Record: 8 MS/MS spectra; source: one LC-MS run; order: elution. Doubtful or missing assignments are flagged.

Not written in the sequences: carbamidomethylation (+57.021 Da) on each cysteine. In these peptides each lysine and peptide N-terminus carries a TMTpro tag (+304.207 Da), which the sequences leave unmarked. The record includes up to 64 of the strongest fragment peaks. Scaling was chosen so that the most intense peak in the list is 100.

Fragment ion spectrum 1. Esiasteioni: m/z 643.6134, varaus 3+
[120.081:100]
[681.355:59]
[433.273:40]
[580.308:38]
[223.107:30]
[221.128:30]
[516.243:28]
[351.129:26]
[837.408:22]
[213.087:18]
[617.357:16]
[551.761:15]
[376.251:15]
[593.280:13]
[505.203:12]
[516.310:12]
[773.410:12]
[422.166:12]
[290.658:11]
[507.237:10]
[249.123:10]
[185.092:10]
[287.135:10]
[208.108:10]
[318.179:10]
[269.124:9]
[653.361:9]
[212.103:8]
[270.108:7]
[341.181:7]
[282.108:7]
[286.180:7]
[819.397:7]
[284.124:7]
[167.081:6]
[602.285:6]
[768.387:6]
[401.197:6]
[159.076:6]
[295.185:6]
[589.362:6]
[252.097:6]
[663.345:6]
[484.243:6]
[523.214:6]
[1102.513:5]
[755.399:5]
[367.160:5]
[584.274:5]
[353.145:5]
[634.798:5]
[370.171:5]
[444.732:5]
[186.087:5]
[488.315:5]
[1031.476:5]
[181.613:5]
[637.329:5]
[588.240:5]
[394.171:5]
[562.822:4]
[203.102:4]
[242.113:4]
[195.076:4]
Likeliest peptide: AGM(ox)TSS(ph)PDATTGQTFG [0.85]
Peak assignments: imm(F) at 120.081, y2 at 223.107, TGQ-H2O internal at 269.124, PDA internal at 284.124, TGQ internal at 287.135, b1 at 376.251, b2 at 433.273, b3-CH4SO at 516.310, b3 at 580.308, b4-CH4SO at 617.357, a4 at 653.361, b4-H2O at 663.345, b4 at 681.355, b5 at 768.387, b6-H3PO4 at 837.408

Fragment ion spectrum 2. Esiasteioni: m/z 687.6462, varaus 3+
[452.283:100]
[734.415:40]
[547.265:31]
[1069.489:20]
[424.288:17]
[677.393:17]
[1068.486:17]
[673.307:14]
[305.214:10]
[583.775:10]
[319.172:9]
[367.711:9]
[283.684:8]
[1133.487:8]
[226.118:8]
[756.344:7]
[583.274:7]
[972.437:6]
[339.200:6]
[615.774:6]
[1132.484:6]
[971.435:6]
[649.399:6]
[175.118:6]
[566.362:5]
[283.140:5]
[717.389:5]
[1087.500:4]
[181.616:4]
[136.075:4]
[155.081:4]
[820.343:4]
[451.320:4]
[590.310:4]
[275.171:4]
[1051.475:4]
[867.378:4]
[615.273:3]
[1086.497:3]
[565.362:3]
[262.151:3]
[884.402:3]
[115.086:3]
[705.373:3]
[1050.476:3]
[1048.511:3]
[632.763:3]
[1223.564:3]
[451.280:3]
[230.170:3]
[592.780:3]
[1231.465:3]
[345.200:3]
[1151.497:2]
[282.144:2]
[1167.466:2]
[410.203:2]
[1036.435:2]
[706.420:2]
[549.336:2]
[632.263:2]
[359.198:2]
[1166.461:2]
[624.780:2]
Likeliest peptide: FPQGPPSQM(ox)GS(ph)PMGSR [0.99]
Peak assignments: GP internal at 155.081, y1 at 175.118, PQ internal at 226.118, y2 at 262.151, PPS internal at 282.144, PQG internal at 283.140, cleaved tag at 305.214, y3 at 319.172, PPSQ internal at 410.203, a1 at 424.288, b1 at 452.283, y5 at 547.265, b2 at 549.336, y12-H3PO4²⁺ at 615.273, a3 at 649.399, y7-H3PO4 at 673.307, b3 at 677.393, a4 at 706.420, b4-NH3 at 717.389, b4 at 734.415, y15-H3PO4²⁺ at 756.344, y8-H3PO4 at 820.343, y11-H3PO4 at 1132.484, y11-H3PO4 13C at 1133.487, y11-CH4SO at 1166.461, y11-CH4SO 13C at 1167.466

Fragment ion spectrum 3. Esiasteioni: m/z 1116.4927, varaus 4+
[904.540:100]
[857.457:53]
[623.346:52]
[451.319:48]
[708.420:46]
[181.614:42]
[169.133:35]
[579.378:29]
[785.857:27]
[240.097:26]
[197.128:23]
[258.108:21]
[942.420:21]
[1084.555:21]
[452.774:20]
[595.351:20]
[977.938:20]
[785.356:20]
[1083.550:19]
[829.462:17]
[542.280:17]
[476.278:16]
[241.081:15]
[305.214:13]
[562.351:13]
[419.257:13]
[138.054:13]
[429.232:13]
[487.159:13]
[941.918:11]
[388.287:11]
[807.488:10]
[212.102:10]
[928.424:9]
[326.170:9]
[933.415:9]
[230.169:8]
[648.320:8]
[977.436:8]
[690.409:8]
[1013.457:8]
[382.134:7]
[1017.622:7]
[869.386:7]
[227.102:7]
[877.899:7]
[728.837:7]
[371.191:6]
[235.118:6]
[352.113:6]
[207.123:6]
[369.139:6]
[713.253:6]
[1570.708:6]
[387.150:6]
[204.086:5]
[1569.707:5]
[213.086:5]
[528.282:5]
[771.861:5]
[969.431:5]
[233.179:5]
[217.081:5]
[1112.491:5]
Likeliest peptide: NGFPHPEPDCNPSEAAS(ph)EES(ph)NSEIEQEIPVEQK [0.30] / NGFPHPEPDCNPSEAAS(ph)EESNS(ph)EIEQEIPVEQK [0.30] / NGFPHPEPDCNPSEAASEES(ph)NS(ph)EIEQEIPVEQK [0.30]
These differ only in where the modification sits.
Peak assignments (best match): PV-CO internal at 169.133, PV internal at 197.128, PH-CO internal at 207.123, NP internal at 212.102, PD internal at 213.086, SE internal at 217.081, PE internal at 227.102, PH internal at 235.118, EQ-H2O internal at 240.097, EQ internal at 258.108, cleaved tag at 305.214, PVE internal at 326.170, EQE-H2O internal at 369.139, IEQ internal at 371.191, EQE internal at 387.150, b1 at 419.257, b5²⁺ at 429.232, y1 at 451.319, y5²⁺ at 452.774, b2 at 476.278, PDCN internal at 487.159, b7²⁺ at 542.280, y2-NH3 at 562.351, y2 at 579.378, a3 at 595.351, b3 at 623.346, b9²⁺ at 648.320, y3-H2O at 690.409, y3 at 708.420, PEPDCN internal at 713.253, b11²⁺ at 785.356, b11²⁺ 13C at 785.857, y4 at 807.488, a5 at 829.462, b5 at 857.457, y5 at 904.540, b14-NH3²⁺ at 933.415, b14²⁺ at 941.918, b14²⁺ 13C at 942.420, b15²⁺ at 977.436, y6 at 1017.622, b7 at 1083.550, b7 13C at 1084.555, b11 at 1569.707, b11 13C at 1570.708

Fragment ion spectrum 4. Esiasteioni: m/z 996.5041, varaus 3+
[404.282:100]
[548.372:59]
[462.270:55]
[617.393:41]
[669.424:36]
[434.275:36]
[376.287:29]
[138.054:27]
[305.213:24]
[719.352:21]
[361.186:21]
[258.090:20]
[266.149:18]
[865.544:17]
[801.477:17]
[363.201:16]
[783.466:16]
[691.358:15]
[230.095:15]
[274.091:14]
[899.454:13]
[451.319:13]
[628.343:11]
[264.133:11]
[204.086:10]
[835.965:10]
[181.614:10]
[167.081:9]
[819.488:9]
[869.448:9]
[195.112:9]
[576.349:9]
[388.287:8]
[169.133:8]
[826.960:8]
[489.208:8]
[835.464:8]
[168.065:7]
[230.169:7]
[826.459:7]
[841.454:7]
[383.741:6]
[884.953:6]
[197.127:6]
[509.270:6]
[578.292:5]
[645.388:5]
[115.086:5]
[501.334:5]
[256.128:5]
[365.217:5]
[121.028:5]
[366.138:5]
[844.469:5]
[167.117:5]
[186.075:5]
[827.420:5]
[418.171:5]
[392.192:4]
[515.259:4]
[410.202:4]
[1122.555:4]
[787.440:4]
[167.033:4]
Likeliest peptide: VPPAPVPCPPPS(ph)PGPSAVPSS(ph)PK [0.50] / VPPAPVPCPPPSPGPS(ph)AVPSS(ph)PK [0.40]
These differ only in where the modification sits.
Peak assignments (best match): PSA internal at 256.128, PPA internal at 266.149, cleaved tag at 305.213, PPAP internal at 363.201, PAPV internal at 365.217, a1 at 376.287, b1 at 404.282, PGPSA internal at 410.202, y1 at 451.319, PPAPV internal at 462.270, b2 at 501.334, PGPSAV internal at 509.270, y2 at 548.372, y3-H3PO4 at 617.393, b4 at 669.424, y5-H3PO4 at 801.477, b6 at 865.544, y5 at 899.454

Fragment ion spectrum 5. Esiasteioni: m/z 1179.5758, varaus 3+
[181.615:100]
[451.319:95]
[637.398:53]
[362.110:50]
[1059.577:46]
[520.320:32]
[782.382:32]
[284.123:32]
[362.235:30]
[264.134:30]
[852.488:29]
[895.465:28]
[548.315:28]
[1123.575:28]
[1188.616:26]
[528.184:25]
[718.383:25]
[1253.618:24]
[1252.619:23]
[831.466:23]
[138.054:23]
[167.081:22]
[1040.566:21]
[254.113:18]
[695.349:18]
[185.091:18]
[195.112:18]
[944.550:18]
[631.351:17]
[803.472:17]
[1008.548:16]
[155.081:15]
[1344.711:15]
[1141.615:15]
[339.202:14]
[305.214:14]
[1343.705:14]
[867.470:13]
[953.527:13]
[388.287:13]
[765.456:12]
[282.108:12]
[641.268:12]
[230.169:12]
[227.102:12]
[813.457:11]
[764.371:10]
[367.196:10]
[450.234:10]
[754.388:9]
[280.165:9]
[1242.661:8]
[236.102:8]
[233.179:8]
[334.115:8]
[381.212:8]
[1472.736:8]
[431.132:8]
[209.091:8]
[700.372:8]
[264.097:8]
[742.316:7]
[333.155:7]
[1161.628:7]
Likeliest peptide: GWM(ox)SILDEPGEPPS(ph)PSLTTTSTSQWK [0.80] / GWM(ox)SILDEPGEPPSPS(ph)LTTTSTSQWK [0.20]
These differ only in where the modification sits.
Peak assignments (best match): EPG internal at 284.123, cleaved tag at 305.214, PPS(ph) internal at 362.110, b1 at 362.235, y1 at 451.319, a2 at 520.320, b2 at 548.315, b3-CH4SO at 631.351, y2 at 637.398, b3 at 695.349, b4-CH4SO at 718.383, a4 at 754.388, b4-H2O at 764.371, y3 at 765.456, b4 at 782.382, b5-CH4SO at 831.466, y4 at 852.488, a5 at 867.470, b5 at 895.465, b6-CH4SO at 944.550, y5 at 953.527, b6 at 1008.548, y6 at 1040.566, b7-CH4SO at 1059.577, b7 at 1123.575, y7 at 1141.615, b8-CH4SO at 1188.616, y8 at 1242.661, b8 at 1252.619, b8 13C at 1253.618, y9 at 1343.705, y9 13C at 1344.711

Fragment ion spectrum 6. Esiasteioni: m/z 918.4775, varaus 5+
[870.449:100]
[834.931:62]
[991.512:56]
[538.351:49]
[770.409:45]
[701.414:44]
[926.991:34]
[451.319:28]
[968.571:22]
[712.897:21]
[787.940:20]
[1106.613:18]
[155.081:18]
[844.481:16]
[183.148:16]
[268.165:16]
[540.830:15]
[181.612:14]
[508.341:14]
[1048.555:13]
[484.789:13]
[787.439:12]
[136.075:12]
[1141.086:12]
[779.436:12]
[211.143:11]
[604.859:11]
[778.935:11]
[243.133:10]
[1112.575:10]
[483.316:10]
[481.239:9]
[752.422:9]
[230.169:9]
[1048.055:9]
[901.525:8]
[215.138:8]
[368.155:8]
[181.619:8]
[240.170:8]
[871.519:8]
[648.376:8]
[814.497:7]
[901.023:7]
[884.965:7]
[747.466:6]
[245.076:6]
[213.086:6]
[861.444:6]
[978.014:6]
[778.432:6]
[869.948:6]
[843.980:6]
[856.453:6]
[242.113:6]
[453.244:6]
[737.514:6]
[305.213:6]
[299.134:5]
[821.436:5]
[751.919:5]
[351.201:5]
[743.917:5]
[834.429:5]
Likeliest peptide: KLDDQSEDEALELEGPLITPGSGSIY(ph)SSPGLYSK [0.85] / KLDDQSEDEALELEGPLITPGSGSIYSS(ph)PGLYSK [0.05]
These differ only in where the modification sits.
Peak assignments (best match): imm(Y) at 136.075, GP internal at 155.081, PL-CO internal at 183.148, PL internal at 211.143, IT internal at 215.138, PGS internal at 242.113, LE internal at 243.133, ED internal at 245.076, GPL internal at 268.165, PGSG internal at 299.134, cleaved tag at 305.213, y1 at 451.319, b3²⁺ at 483.316, y6²⁺ at 484.789, y2 at 538.351, b4²⁺ at 540.830, b5²⁺ at 604.859, b6²⁺ at 648.376, y3 at 701.414, b7²⁺ at 712.897, b1 at 737.514, b8²⁺ at 770.409, y4 at 814.497, b9²⁺ at 834.931, b10-H2O²⁺ at 861.444, b10²⁺ at 870.449, y5 at 871.519, b11²⁺ at 926.991, y6 at 968.571, b12²⁺ at 991.512, b13²⁺ at 1048.055, b13²⁺ 13C at 1048.555, b14²⁺ at 1112.575, b15²⁺ at 1141.086

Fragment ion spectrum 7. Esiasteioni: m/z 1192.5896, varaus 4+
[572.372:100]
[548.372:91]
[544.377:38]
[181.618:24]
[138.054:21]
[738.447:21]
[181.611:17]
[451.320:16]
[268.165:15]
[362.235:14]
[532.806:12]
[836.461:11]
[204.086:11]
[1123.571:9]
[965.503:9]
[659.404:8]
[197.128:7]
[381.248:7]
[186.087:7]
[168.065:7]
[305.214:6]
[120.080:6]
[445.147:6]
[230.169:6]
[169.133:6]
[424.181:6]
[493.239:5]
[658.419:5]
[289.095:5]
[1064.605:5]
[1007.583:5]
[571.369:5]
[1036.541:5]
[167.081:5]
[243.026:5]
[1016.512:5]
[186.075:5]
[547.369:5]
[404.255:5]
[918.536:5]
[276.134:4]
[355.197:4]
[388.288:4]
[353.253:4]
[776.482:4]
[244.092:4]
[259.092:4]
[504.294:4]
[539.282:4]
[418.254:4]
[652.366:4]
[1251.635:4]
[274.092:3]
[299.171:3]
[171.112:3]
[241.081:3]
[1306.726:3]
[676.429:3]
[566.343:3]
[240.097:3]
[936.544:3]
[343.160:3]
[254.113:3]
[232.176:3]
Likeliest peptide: GPLPS(ph)PTAGLEESSGQGPSSPVALLGQVQDFQQSAECQPK [0.90]
Peak assignments: imm(F) at 120.080, PV-CO internal at 169.133, GL internal at 171.112, GQ internal at 186.087, PV internal at 197.128, EE-H2O internal at 241.081, QD internal at 244.092, EE internal at 259.092, PVA internal at 268.165, FQ internal at 276.134, CQ internal at 289.095, LGQ internal at 299.171, cleaved tag at 305.214, VQD internal at 343.160, SPVA internal at 355.197, b1 at 362.235, PVAL internal at 381.248, y1 at 451.320, PSSPVA internal at 539.282, a3 at 544.377, y2 at 548.372, b3 at 572.372, y3-H2O at 658.419, y3-NH3 at 659.404, y3 at 676.429, b5-H3PO4 at 738.447, y4 at 836.461, b7-H3PO4 at 936.544, y5 at 965.503, b8-H3PO4 at 1007.583, b7-H2O at 1016.512, y6 at 1036.541, b9-H3PO4 at 1064.605, y7 at 1123.571, y8 at 1251.635, b11-H3PO4 at 1306.726

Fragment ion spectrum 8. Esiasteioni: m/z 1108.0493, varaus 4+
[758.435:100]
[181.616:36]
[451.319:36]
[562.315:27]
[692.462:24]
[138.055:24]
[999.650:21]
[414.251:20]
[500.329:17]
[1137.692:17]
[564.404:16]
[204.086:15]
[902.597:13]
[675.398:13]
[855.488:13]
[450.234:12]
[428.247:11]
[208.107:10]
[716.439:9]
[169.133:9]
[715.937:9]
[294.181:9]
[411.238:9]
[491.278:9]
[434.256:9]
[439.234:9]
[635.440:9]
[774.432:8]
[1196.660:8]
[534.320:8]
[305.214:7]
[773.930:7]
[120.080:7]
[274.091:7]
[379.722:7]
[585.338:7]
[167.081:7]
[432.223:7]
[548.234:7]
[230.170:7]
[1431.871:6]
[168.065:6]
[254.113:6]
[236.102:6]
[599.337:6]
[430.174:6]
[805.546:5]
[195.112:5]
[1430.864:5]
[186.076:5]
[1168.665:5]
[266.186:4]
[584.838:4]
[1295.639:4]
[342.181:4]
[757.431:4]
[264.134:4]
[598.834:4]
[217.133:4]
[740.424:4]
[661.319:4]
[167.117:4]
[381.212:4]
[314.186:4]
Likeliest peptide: EGALT(ph)PPPFPSSFELAQENGPGM(ox)QPPVSS(ph)PPLGALK [0.60] / EGALT(ph)PPPFPSSFELAQENGPGM(ox)QPPVS(ph)SPPLGALK [0.20]
These differ only in where the modification sits.
Peak assignments (best match): imm(F) at 120.080, PP-CO internal at 167.117, PP internal at 195.112, PPV internal at 294.181, cleaved tag at 305.214, PPF internal at 342.181, PPVS internal at 381.212, PGM(ox)Q internal at 430.174, b1 at 434.256, PPPF internal at 439.234, y1 at 451.319, b2 at 491.278, y7²⁺ at 500.329, a3 at 534.320, PSSFE internal at 548.234, b3 at 562.315, y2 at 564.404, y3 at 635.440, PSSFEL internal at 661.319, b4 at 675.398, y4 at 692.462, b5-H3PO4 at 758.435, y12²⁺ at 773.930, y12²⁺ 13C at 774.432, y5 at 805.546, b6-H3PO4 at 855.488, y6 at 902.597, y7 at 999.650, b9-H3PO4 at 1196.660

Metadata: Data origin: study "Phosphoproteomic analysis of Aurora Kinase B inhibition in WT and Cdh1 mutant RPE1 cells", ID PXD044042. The sample was obtained from Homo sapiens. Sample conditions: strain: RPE1; material: cells; tmt mix: wild type and Cdh1 mutant, barasertib and untreated. The proteins underwent trypsin digestion. MS2 spectra: HCD, acquired on Orbitrap Eclipse.